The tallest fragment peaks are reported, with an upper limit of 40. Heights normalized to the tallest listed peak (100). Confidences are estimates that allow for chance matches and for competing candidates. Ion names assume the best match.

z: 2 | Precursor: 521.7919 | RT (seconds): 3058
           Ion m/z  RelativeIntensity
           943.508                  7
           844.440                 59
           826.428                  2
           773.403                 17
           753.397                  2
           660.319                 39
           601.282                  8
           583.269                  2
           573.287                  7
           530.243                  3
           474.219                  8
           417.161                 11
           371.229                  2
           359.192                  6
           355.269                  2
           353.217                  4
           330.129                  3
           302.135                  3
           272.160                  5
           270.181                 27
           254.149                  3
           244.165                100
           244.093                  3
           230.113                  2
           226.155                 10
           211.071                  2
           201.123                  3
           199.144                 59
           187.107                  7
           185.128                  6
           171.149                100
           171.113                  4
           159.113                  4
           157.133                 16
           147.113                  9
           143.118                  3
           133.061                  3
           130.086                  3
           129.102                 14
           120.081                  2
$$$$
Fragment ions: 147.113 (y1), 244.165 (y2), 359.192 (y3), 474.219 (y4), 573.287 (y5), 660.319 (y6), 773.403 (y7), 844.440 (y8), 943.508 (y9), 199.144 (b2), 270.181 (b3), 129.102 (y1-H2O), 130.086 (y1-NH3), 226.155 (y2-H2O), 826.428 (y8-H2O), 171.149 (a2), 143.118 (int VA-CO), 157.133 (int AI-CO), 159.113 (int SV-CO), 171.113 (int VA), 185.128 (int AI), 187.107 (int SV), 201.123 (int IS), 254.149 (int AIS-H2O), 272.160 (int AIS), 302.135 (int SVD), 330.129 (int VDD), 371.229 (int VAIS), 417.161 (int SVDD)
Likeliest peptide: VVAISVDDPK (prob. 99%)
Matched intensity: 94%; Cleavages seen: 9 of 9; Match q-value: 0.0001; Measured neutral mass: 1041.569 Da

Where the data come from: The sample was obtained from Marchantia polymorpha. Proteins were digested with trypsin. Run on Orbitrap Exploris 480, fragmented with HCD.